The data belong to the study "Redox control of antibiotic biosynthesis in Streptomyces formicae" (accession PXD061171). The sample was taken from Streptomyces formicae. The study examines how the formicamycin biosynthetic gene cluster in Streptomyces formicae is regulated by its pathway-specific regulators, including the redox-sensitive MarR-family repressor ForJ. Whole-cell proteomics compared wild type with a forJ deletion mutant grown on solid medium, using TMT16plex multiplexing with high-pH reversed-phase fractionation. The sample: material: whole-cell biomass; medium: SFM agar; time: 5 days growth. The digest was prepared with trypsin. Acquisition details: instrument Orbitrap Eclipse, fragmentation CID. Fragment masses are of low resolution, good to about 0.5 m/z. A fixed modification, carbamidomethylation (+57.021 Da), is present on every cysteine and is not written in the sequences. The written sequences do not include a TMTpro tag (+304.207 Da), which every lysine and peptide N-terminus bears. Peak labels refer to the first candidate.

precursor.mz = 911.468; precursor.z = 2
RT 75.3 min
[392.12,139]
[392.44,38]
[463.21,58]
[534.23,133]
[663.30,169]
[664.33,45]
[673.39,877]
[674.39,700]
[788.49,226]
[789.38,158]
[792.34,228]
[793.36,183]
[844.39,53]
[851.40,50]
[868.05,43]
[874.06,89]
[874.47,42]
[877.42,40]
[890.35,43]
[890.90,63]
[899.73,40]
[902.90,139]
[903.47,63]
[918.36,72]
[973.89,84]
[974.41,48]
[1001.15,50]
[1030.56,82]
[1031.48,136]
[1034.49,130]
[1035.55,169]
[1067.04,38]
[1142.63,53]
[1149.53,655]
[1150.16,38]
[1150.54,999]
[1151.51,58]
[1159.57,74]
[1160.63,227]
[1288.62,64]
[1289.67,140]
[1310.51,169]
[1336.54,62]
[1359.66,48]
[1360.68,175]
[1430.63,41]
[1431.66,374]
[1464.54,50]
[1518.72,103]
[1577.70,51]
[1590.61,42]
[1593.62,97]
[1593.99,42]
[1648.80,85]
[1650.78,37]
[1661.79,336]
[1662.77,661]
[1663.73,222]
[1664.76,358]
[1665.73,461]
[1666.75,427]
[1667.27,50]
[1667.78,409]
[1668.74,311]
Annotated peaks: 392.12: b_1, 463.21: b_2, 534.23: b_3, 663.30: b_4, 664.33: b_4 13C, 673.39: y_5, 788.49: y_6, 792.34: b_5, 877.42: a_6, 1030.56: y_8, 1034.49: b_7, 1142.63: y_9-NH3, 1149.53: b_8, 1159.57: y_9, 1288.62: y_10, 1359.66: y_11, 1430.63: y_12
Proposed peptides:
1. SAAEEIEDWQLAR | 0.99
Modified residues: only the fixed ones
Calculated mass: 1820.9229 Da
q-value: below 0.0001
Measured neutral mass: 1820.921 Da